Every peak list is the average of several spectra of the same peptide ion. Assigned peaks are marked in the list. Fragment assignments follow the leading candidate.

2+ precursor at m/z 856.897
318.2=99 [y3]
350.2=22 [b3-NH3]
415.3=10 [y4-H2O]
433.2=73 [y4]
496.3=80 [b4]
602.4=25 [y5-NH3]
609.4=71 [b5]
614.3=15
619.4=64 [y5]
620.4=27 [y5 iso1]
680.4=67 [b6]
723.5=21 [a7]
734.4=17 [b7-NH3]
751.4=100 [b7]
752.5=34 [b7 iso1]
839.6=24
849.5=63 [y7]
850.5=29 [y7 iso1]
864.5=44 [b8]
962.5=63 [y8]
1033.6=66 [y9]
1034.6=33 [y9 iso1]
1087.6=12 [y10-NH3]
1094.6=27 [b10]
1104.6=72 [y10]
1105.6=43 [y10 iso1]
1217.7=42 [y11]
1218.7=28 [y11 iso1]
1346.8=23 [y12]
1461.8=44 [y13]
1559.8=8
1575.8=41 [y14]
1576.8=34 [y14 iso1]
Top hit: HNDELAALETWDNGK
Match confidence: 0.99
Chemical formula: C73H109N21O27 | Calculated monoisotopic mass: 1711.7802 Da | Order not shown by the fragments: E9-T10, N13-K15

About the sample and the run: Origin (species): Zea mays. Fragmentation: HCD. Low-resolution MS/MS; allow 0.5 m/z on fragment masses.